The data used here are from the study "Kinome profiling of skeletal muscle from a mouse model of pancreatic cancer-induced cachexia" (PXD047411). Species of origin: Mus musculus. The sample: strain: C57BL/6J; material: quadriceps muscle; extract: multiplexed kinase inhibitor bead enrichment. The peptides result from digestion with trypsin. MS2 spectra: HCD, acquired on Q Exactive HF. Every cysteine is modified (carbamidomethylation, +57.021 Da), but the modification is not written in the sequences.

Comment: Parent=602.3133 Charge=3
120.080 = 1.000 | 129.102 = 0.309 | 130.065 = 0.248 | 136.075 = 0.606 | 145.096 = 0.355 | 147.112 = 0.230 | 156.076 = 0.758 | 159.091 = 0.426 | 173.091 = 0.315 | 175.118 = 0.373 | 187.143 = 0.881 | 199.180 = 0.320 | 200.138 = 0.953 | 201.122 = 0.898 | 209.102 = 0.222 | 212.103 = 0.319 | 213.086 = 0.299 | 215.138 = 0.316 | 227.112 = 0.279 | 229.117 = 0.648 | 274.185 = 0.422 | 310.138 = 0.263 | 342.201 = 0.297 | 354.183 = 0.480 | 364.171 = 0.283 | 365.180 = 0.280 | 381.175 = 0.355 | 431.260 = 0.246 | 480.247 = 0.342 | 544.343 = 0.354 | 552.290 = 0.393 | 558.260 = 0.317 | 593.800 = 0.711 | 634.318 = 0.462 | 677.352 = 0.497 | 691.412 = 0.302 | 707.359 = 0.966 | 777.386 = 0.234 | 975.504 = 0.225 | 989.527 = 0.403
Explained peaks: 156.076 y1, 227.112 y2, 364.171 y3, 707.359 y6, 354.183 y6^2, 593.800 y11^2, 173.091 b2, 209.102 y2-H2O, 212.103 b3-H2O, 145.096 a2, 310.138 PPD internal, 381.175 PPDA internal, 480.247 PPDAV internal, 552.290 PFVHA internal, 120.080 Imm-F, 136.075 Imm-Y
Likeliest peptide: ATGYILPPDAVPFVHAH (prob. 90%)
Precursor mass error: -7.0 ppm
Cleavages seen: 6 of 16
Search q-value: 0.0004
Protein: Nebulin (Neb, A0A571BF58)
Protein positions: 4947-4963
Protein's organism: Mus musculus
Precursor neutral mass: 1803.918 Da
Termini: one end was not made by the enzyme
Stretches of unproven order: A1-T2, G3-L6, P7-V11, P12-V14